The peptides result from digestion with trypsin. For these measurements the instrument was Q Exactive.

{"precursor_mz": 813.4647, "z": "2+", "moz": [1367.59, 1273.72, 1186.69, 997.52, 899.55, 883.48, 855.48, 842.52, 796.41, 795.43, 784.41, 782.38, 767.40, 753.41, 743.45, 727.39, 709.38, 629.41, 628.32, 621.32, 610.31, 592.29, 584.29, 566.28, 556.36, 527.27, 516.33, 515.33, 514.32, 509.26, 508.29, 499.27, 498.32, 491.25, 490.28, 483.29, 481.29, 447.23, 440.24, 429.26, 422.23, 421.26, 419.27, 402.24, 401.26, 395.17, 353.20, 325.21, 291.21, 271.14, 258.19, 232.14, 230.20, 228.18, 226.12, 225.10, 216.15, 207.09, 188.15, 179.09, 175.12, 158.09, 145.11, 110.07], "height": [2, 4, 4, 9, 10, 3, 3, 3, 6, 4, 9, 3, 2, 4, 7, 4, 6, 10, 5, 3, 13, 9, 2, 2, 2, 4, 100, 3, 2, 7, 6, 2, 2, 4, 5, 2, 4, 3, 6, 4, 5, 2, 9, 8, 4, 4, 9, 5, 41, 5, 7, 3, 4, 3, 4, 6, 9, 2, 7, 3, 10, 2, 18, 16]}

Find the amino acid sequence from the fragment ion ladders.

The precursor ion (m/z 813.4647, charge 2+) has a neutral mass of 1624.915 Da.

y-ion series, C-terminus onward, starting at 19.018 (water plus a proton):
y1 291.21: +272.19 = K(+144.10)
y2 419.27: +128.06 = Q
y3 516.33: +97.06 = P
y4 629.41: +113.08 = L/I
y5 743.45: +114.04 = N
y6 842.52: +99.07 = V
y7 899.55: +57.03 = G
y ion 1186.69: +287.14 = a gap, perhaps M + R, or T + W
y ion 1273.72: +87.03 = S
Beyond the last y ion, up to the whole peptide (MH+): 352.20 = a gap, perhaps A + H, after taking off the terminal +144.10

Here is the b series, read from the N-terminus and starting from a proton (1.007):
b1 216.15: +215.14 = A with the terminal +144.10
b2 353.20: +137.05 = H
b3 440.24: +87.04 = S
b4 527.27: +87.03 = S
b5 628.32: +101.05 = T
b6 727.39: +99.07 = V
b7 784.41: +57.02 = G
b8 883.48: +99.07 = V
b9 997.52: +114.04 = N

The peptide matched here is (itraq4)-AHSSTVGVNLPQK(itraq4); its mass is calculated as 1624.914 Da. The mass differences alone cannot distinguish L from I.

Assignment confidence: 99%
Matched peaks: 291.21: y1, 419.27: y2, 516.33: y3, 629.41: y4, 743.45: y5, 842.52: y6, 899.55: y7, 1186.69: y10, 1273.72: y11, 216.15: b1, 353.20: b2, 440.24: b3, 527.27: b4, 628.32: b5, 727.39: b6, 784.41: b7, 883.48: b8, 997.52: b9, 499.27: b9^2, 401.26: y2-18, 402.24: y2-17, 498.32: y3-18, 422.23: b3-18, 509.26: b4-18, 610.31: b5-18, 709.38: b6-18, 188.15: a1, 325.21: a2, 855.48: a8, 207.09: HS-18 internal, 225.10: HS internal, 226.12: PQ internal, 271.14: GVN internal, 110.07: imm. H, 145.11: tag ion